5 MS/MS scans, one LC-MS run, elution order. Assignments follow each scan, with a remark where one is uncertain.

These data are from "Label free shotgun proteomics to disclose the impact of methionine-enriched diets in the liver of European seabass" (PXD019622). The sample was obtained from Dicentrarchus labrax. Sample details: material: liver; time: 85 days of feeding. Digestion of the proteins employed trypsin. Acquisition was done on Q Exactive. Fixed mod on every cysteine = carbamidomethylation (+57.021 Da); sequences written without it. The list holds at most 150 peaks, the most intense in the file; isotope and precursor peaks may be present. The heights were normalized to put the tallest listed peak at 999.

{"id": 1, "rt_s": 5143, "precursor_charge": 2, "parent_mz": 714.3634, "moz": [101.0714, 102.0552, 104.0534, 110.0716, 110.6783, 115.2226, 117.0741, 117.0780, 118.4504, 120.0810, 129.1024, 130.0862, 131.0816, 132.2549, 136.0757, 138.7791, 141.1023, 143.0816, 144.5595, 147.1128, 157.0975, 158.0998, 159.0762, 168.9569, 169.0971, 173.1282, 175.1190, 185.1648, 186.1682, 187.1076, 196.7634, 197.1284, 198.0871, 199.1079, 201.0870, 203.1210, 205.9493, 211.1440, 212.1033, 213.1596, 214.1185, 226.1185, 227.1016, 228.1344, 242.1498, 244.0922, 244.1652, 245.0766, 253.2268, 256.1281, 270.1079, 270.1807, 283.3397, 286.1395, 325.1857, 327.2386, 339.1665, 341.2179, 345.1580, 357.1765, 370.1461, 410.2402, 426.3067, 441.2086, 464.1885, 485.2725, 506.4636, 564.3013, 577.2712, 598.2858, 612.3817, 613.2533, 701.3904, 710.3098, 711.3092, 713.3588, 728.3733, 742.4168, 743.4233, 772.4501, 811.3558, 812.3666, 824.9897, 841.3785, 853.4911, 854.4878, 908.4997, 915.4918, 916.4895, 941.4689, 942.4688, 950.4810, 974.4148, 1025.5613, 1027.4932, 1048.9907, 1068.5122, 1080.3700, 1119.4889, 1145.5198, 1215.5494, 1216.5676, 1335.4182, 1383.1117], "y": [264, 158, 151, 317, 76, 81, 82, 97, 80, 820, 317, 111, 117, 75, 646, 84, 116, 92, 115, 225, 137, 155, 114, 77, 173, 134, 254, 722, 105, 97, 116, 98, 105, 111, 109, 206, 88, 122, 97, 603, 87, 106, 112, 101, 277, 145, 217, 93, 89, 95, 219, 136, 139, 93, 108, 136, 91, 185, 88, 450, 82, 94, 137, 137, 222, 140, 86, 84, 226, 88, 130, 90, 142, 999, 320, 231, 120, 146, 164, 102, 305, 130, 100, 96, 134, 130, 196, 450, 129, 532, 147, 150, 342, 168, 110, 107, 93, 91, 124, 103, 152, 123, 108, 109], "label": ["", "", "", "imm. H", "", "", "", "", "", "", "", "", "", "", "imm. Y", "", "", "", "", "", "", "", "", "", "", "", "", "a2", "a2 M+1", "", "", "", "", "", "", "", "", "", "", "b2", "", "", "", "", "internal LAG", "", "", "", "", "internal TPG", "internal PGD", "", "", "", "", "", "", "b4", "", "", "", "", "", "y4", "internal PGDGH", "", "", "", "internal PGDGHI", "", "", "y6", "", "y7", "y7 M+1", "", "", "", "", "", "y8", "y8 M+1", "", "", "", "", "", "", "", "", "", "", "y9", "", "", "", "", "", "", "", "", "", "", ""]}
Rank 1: VLAGLYTPGDGHID
Estimated confidence: 0.99
Other candidates: none
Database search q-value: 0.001 | Observed mass: 1426.712 Da | Termini: one end was not made by the enzyme

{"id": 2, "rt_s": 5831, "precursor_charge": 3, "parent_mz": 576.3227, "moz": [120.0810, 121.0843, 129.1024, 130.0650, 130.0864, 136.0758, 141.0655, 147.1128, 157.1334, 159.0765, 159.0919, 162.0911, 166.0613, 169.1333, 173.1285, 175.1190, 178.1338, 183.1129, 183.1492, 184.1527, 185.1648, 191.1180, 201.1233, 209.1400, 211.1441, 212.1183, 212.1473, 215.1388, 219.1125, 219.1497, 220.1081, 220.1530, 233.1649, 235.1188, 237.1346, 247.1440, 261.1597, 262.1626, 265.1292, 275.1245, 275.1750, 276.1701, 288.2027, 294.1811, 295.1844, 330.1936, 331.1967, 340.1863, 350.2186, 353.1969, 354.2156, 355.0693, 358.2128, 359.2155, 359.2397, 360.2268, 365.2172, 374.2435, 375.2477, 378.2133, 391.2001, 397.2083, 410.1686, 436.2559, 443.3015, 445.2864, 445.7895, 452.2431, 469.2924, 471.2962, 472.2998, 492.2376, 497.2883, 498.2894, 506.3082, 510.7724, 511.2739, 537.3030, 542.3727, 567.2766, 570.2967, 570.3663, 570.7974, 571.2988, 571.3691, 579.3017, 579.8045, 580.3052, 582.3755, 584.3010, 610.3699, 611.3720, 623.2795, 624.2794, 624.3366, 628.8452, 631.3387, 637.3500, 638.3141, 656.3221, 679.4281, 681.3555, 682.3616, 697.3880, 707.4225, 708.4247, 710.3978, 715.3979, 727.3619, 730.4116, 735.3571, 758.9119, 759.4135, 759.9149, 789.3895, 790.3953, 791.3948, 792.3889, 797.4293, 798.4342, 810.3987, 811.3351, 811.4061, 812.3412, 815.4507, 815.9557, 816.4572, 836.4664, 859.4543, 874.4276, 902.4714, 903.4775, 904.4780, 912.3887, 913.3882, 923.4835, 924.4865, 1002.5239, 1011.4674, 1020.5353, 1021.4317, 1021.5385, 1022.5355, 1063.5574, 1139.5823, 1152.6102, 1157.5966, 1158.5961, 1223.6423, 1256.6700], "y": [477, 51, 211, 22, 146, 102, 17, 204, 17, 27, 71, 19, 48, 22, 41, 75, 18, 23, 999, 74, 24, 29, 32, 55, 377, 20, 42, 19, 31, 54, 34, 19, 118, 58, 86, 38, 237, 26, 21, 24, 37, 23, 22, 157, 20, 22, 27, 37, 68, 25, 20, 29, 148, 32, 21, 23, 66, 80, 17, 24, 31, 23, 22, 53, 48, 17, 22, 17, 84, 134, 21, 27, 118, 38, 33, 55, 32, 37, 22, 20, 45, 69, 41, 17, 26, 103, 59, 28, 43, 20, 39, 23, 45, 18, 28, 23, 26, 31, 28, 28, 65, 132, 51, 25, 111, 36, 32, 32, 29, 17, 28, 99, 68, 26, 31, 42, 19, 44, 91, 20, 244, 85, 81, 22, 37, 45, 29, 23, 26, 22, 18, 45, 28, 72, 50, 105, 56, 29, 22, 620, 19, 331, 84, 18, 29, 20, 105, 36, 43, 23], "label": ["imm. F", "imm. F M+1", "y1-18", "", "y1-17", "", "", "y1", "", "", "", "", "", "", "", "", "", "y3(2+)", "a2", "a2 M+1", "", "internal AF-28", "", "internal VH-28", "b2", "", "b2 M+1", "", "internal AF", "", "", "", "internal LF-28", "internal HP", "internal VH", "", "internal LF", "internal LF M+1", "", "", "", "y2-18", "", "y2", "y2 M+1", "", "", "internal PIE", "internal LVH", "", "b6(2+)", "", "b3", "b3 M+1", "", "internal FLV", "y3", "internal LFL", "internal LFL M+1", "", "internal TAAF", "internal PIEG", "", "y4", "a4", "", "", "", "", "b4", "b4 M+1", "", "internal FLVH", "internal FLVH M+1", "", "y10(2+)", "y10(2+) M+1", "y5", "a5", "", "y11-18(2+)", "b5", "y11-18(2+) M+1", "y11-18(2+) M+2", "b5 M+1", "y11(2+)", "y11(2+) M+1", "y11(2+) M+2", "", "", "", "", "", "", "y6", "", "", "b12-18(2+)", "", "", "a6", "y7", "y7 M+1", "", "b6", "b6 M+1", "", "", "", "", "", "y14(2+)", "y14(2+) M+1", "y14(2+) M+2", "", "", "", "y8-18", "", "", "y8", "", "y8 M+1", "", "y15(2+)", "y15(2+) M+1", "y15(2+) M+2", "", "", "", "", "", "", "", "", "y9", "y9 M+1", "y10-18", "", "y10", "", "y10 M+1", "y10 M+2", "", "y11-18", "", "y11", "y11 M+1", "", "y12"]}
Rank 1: PLFLVHPIEGSTAAFK
Estimated confidence: 0.99
Other candidates: none
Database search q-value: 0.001 | Observed mass: 1725.946 Da

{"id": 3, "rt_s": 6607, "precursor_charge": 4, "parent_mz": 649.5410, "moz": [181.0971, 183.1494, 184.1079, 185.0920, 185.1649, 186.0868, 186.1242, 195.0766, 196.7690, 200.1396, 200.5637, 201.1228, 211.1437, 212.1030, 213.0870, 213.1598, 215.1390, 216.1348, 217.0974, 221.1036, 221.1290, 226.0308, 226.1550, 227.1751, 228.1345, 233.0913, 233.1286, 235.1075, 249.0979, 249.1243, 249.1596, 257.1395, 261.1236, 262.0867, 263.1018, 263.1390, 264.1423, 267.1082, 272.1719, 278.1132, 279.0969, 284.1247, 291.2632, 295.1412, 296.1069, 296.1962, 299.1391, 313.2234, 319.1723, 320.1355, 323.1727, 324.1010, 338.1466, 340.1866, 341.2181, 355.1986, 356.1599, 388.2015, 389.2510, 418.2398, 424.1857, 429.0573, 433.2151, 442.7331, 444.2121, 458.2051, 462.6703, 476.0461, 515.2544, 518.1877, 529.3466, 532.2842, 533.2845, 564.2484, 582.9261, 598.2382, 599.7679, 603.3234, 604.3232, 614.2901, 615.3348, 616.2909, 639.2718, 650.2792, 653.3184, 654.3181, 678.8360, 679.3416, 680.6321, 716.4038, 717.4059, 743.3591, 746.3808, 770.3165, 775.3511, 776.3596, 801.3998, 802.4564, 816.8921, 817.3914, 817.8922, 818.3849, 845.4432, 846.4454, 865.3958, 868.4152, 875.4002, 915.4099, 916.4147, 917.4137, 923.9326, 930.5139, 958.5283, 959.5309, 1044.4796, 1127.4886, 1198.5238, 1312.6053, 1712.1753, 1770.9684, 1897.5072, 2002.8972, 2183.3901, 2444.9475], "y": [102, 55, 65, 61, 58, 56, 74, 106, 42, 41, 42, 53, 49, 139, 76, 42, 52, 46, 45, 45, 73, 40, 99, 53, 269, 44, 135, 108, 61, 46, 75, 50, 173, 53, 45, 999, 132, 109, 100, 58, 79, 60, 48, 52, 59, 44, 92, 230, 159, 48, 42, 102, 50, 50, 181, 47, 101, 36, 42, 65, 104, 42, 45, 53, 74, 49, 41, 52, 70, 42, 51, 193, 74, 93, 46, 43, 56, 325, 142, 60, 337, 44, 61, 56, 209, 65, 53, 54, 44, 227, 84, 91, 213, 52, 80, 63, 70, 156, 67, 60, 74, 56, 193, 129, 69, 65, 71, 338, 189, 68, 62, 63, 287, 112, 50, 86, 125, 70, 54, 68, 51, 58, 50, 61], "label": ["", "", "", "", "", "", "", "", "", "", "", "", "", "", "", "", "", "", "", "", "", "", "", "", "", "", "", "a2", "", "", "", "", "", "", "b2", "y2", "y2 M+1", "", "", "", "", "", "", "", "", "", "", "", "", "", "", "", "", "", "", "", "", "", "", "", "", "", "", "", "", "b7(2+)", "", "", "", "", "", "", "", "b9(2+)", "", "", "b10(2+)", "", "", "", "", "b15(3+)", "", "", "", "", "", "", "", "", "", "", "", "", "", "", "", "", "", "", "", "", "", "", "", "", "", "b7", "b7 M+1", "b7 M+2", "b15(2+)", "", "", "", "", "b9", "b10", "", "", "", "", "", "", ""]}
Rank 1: FDPDRFHPDAPKPYYCYYPF
Estimated confidence: 0.90
Other candidates: none
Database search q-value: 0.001 | Observed mass: 2594.135 Da | Termini: one end was not made by the enzyme

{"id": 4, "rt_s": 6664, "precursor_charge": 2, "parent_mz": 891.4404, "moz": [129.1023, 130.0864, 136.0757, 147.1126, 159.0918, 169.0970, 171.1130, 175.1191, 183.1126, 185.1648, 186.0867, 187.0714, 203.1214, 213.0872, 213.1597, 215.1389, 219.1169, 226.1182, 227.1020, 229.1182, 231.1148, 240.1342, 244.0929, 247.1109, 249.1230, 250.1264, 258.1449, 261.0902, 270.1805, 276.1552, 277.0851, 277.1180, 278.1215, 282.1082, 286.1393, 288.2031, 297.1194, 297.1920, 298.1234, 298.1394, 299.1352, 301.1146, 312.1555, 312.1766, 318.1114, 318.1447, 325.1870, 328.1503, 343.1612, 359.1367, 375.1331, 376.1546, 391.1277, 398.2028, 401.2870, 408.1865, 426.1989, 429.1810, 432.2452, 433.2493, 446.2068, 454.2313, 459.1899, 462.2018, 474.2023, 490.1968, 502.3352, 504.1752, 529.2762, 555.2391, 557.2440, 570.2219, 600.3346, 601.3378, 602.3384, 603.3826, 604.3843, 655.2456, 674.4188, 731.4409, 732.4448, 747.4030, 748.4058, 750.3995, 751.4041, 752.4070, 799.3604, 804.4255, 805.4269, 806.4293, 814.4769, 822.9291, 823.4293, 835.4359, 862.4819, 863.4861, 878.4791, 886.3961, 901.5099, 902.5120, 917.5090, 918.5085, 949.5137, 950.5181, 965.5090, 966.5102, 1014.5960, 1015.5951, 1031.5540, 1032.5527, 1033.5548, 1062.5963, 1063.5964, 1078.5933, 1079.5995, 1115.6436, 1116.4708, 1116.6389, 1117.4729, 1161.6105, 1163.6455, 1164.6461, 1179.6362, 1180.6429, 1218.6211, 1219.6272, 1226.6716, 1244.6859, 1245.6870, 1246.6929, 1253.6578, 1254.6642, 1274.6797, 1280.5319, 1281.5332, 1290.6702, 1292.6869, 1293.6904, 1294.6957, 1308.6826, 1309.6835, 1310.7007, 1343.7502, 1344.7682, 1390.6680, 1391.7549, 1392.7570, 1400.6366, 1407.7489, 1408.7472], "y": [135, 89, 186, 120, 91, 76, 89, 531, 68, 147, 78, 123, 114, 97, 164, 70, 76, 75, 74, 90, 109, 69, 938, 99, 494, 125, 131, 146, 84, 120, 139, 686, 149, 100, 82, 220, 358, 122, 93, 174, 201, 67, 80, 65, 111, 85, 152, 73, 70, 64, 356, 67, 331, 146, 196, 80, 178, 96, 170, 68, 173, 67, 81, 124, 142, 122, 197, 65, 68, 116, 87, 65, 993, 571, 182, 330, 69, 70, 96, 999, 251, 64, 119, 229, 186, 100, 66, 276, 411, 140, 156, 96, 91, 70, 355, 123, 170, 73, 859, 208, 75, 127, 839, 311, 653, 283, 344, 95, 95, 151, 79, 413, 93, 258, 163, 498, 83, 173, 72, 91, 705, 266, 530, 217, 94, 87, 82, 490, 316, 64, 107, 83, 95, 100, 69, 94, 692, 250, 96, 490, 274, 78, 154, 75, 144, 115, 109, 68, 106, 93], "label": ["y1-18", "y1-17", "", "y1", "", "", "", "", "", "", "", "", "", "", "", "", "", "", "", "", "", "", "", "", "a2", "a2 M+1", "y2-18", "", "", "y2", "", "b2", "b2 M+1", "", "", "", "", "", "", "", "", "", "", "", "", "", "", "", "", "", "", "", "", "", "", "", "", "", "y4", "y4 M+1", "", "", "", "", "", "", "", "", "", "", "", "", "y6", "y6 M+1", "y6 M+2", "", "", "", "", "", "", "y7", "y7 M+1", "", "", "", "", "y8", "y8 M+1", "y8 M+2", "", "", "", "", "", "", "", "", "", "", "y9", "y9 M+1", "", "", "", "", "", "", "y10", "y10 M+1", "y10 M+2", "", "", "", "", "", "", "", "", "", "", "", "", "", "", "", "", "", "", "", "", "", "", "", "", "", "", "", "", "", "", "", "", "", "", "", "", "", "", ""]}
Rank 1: FEIGDGENLGFPAGVEK selected as M+3
Estimated confidence: 0.90
Other candidates: none
Observed mass: 1780.866 Da (M+3 peak)

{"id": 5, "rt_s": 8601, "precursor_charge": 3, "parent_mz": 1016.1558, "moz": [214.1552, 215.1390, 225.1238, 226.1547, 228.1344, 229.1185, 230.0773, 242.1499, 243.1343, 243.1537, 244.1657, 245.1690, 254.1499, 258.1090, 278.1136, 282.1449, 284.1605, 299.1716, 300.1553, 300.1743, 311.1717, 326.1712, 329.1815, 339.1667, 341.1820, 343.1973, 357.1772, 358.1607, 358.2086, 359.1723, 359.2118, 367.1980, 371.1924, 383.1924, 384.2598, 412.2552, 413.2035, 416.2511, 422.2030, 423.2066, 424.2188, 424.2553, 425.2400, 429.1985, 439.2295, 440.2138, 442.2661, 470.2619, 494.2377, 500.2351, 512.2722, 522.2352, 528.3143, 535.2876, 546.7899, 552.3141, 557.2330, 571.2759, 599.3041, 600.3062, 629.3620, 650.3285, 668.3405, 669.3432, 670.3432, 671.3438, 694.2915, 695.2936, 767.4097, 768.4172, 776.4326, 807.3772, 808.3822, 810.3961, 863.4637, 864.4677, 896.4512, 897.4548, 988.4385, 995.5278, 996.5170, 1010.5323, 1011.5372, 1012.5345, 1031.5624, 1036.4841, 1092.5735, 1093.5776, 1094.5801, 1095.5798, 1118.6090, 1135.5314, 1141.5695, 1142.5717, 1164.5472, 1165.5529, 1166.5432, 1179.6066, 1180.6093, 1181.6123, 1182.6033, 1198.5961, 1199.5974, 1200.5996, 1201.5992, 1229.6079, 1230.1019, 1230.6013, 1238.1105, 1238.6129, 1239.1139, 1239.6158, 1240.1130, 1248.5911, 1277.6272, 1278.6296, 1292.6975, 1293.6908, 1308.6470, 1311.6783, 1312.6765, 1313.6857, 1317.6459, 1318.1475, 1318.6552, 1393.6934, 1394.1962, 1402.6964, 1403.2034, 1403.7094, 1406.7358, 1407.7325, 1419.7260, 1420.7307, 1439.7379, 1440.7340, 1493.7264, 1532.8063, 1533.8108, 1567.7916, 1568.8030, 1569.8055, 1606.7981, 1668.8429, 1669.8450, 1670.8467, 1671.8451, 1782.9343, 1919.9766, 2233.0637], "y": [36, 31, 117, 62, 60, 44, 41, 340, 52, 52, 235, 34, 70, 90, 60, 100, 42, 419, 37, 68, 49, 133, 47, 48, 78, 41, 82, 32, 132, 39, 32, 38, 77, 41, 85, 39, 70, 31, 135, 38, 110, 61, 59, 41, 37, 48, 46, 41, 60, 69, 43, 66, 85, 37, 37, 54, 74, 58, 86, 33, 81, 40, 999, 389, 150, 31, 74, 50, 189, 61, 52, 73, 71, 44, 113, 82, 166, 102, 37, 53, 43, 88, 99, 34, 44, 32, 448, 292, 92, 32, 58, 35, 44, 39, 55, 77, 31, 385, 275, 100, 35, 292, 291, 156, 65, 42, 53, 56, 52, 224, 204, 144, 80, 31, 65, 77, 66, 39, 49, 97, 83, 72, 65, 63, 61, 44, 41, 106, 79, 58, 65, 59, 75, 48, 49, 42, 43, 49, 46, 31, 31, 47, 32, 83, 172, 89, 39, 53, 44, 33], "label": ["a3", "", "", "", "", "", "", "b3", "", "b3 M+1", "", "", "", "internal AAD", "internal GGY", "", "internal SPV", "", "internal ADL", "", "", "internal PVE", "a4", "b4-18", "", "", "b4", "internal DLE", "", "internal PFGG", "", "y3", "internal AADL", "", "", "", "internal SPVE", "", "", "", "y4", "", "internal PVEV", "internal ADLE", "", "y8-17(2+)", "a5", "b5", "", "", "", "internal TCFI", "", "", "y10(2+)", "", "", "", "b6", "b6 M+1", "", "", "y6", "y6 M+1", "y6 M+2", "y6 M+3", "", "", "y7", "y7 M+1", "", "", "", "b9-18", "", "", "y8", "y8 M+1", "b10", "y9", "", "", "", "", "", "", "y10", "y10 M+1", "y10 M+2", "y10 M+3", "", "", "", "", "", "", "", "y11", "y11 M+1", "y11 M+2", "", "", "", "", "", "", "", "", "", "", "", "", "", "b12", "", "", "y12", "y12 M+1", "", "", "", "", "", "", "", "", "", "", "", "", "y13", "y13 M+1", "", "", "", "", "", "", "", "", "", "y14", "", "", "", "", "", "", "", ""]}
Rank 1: VAADLEAGTCFIN[Deamidated]NYNISPVEVPFGGYK
Estimated confidence: 0.45
Other candidates: VAADLEAGTCFINN[Deamidated]YNISPVEVPFGGYK, probability 0.40
Observed mass: 3045.446 Da